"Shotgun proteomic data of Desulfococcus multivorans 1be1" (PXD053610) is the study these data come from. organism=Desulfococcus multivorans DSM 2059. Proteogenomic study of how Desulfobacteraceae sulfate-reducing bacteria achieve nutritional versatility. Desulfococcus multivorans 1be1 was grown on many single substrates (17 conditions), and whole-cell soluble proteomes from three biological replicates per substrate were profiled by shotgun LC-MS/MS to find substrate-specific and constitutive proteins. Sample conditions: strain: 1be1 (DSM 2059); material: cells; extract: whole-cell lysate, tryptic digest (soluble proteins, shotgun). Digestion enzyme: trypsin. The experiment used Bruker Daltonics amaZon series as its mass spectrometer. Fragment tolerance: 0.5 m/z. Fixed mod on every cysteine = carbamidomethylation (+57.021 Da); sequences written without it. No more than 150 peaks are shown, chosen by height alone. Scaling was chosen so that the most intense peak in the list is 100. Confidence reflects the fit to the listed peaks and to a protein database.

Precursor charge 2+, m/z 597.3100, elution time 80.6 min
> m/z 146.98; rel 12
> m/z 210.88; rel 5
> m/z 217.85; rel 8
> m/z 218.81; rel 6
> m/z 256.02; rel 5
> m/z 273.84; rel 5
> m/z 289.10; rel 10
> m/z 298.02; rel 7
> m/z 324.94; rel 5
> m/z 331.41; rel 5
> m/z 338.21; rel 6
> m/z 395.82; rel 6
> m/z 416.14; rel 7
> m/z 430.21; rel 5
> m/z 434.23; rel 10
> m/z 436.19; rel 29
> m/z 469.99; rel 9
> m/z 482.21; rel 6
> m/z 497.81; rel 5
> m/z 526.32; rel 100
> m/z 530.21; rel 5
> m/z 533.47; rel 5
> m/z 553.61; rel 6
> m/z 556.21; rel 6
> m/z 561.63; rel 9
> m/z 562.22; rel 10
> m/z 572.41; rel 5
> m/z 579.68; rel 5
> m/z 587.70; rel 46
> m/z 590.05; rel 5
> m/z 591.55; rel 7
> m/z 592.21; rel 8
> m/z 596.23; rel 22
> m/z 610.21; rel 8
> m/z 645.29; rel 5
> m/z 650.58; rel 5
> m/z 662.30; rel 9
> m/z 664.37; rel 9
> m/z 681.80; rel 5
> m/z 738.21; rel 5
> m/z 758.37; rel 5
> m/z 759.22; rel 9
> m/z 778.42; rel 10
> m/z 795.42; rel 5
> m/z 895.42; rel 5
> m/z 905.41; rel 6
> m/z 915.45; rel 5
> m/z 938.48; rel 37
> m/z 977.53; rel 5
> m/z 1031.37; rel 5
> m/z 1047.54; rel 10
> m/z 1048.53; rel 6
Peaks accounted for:
ion	m/z
y1	146.98
b3	256.02
y3	289.10
b4	416.14
y4	436.19
y8 2+	469.99
y9 2+	526.32
b5	530.21
y10 2+	562.22
b6	645.29
y6	664.37
b7	758.37
y7	778.42
b8	905.41
y8	938.48
b10	1047.54
b10 isotope	1048.53
Candidate sequences:
1) AALCNDIFAAK, 0.99
Modifications: only the fixed ones
Species: Desulfococcus multivorans
Neutral mass: 1192.605 Da
Order taken from the database: none